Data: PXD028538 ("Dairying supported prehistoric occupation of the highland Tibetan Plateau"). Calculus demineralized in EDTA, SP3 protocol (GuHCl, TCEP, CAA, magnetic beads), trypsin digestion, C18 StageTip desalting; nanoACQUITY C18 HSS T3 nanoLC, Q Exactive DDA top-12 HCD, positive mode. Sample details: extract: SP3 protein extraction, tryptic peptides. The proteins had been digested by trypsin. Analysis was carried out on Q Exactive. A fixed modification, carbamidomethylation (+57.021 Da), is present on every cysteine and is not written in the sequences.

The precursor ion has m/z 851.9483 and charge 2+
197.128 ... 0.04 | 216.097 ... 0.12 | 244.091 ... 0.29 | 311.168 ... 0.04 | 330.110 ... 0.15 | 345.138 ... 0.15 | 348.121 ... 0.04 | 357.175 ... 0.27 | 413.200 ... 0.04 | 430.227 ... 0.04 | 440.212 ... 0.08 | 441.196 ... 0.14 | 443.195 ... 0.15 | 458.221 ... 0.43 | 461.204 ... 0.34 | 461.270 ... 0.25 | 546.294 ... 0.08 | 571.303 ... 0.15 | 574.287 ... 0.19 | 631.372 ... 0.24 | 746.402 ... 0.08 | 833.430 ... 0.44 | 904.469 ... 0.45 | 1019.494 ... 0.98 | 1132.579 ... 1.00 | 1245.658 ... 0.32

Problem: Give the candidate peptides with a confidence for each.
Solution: LTNELLDASN[Deamidated]GLGASVK, 0.99

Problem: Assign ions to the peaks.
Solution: y5 461.270; y7 631.372; y8 746.402; y9 833.430; y10 904.469; y11 1019.494; y12 1132.579; y13 1245.658; b4 458.221; b5 571.303; b2-H2O 197.128; b3-H2O 311.168; b4-H2O 440.212; b4-NH3 441.196; a4 430.227; internal TN 216.097; internal NE 244.091; internal TNE 345.138; internal NEL 357.175